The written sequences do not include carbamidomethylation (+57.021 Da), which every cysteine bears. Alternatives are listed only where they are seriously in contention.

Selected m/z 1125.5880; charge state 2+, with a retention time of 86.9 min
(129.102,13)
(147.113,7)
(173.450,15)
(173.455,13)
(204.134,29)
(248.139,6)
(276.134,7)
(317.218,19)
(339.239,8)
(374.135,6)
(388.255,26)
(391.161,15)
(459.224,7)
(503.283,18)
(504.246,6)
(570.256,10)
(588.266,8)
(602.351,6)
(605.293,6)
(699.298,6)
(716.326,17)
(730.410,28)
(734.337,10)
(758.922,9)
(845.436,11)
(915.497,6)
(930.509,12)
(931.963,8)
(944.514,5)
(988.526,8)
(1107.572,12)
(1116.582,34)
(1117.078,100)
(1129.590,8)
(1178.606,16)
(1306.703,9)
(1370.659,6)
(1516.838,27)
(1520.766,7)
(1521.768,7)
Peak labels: 129.102: y1-H2O, 147.113: y1, 204.134: y2, 248.139: a2, 276.134: b2, 317.218: y3, 339.239: internal-PIK, 374.135: b3-NH3, 388.255: y4, 391.161: b3, 503.283: y5, 504.246: b4, 588.266: b5-NH3, 602.351: y6, 605.293: b5, 716.326: b6-H2O, 730.410: y8, 734.337: b6, 758.922: y15++, 845.436: y9, 930.509: y18++, 931.963: b17++, 1107.572: y11, 1116.582: precursor-H2O++, 1117.078: precursor-NH3++, 1178.606: y12, 1306.703: y13, 1516.838: y15, 1520.766: b13, 1521.768: b13 isotope
Sequence: QFDLTEPIKAYVDGAVDALGK
Match probability: 0.99
Precursor mass error: +1.5 ppm
Intensity explained: 86%
Observed mass: 2249.161 Da

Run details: The study's record names Sulfurospirillum multivorans and Sulfurospirillum cavolei NBRC 109482. Sample details: material: cells; extract: crude extract, short SDS gel cleanup. Peptides were produced with trypsin as the protease. The instrument was Orbitrap Fusion, and the fragmentation method was HCD.